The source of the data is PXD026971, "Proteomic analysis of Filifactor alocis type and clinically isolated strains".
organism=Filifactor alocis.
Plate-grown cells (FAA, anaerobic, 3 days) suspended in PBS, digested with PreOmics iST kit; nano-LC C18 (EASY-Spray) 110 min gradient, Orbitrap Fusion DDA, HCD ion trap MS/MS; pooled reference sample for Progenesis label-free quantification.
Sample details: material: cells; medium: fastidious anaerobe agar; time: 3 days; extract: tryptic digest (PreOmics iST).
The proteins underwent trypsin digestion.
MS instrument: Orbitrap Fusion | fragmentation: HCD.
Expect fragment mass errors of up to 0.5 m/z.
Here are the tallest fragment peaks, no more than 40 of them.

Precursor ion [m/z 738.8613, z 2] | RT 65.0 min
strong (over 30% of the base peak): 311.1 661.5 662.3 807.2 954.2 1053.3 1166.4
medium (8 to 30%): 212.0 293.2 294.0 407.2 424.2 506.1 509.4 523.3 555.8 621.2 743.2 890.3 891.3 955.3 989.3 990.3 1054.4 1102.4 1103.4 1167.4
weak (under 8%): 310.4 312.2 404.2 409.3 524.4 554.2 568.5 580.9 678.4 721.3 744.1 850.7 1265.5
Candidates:
* NPVIVFPEGM(+15.99)SDR 99%
PTMs: oxidation on M10
Chemical formula: C64H101N17O21S
Monoisotopic mass: 1475.7079 Da
Matched intensity: 55%
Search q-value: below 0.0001
Protein match: Phosphate acetyltransferase (pta, D6GQG5)
Protein positions: 15-27
Species: Filifactor alocis
Precursor neutral mass: 1475.708 Da
Peak labels:
212.0: b2+
293.2: b3-H2O+
294.0: b3-NH3+
311.1: b3+
404.2: y7++
407.2: b4-NH3+
424.2: b4+
506.1: y4-H2O+ or b5-NH3+
523.3: b5+
807.2: y7+
954.2: y8+
955.3: y8+ 13C
1053.3: y9+
1054.4: y9+ 13C
1166.4: y10+
1167.4: y10+ 13C
1265.5: y11+